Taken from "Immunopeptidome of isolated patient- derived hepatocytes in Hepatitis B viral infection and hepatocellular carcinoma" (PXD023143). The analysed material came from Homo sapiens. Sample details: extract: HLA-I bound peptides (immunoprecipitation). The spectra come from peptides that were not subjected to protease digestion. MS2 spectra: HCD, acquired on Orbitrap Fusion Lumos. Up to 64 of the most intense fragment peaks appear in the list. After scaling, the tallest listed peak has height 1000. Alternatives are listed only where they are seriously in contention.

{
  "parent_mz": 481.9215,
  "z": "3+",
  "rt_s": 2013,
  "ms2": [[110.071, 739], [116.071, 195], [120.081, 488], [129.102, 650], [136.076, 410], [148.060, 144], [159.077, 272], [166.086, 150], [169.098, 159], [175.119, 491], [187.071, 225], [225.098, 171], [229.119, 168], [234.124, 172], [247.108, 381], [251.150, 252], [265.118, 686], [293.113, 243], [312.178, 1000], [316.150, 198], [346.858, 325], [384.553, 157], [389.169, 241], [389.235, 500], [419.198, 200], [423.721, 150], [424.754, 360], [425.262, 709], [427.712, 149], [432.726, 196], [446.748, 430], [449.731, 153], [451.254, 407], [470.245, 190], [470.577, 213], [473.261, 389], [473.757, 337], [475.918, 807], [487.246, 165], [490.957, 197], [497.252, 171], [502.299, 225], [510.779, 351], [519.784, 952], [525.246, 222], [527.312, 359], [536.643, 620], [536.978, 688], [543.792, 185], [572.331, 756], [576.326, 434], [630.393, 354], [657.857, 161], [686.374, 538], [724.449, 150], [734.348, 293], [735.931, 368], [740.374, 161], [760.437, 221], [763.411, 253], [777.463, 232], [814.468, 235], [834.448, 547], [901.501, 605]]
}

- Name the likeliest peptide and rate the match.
  EYIHSKNFIHR
Confidence: 0.99

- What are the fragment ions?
  y1: 175.119
y2: 312.178
y3: 425.262
y4: 572.331
y5: 686.374
y6: 814.468
y7: 901.501
y7++: 451.254
y8++: 519.784
y8+++: 346.858
y9++: 576.326
y9+++: 384.553
y10++: 657.857
b2: 293.113
y8-H2O++: 510.779
b4-H2O: 525.246
b6-H2O: 740.374
b7-H2O++: 427.712
a2: 265.118
prec-H2O+++: 475.918
int. HS: 225.098
int. IH: 251.150
immonium H: 110.071
immonium F: 120.081
immonium Y: 136.076
Probably co-isolated: DAFKKIGNA [z=2] - b2 187.071, y5 502.299, y6 630.393, b7 760.437, y7 777.463